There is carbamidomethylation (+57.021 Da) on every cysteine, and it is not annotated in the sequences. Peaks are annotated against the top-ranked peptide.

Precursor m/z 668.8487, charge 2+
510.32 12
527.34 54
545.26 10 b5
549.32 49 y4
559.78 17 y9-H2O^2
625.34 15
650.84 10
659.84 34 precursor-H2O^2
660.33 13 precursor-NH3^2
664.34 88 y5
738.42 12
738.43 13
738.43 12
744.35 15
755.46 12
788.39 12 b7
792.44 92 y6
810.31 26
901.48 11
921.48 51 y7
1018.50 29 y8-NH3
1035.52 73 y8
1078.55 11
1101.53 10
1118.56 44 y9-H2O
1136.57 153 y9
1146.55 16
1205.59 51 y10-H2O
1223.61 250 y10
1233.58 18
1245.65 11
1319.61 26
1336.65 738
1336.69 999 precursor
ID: ISTNEKDFNIR
How sure: 0.99
Competing matches: nothing close
Modified residues: none | Formula: C57H93N17O20 | Mass error: +3.4 ppm | Bond coverage: 7 of 10 | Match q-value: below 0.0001 | Residues the ladder does not order: F8-R11

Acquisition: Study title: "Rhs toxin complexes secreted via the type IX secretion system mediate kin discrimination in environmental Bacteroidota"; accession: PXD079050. In terms of species, the sample is from Chryseobacterium nematophagum. Sample details: material: culture supernatant (secreted proteins); time: overnight culture; extract: TCA precipitation. Proteolysis was carried out with trypsin. Instrument used: timsTOF HT.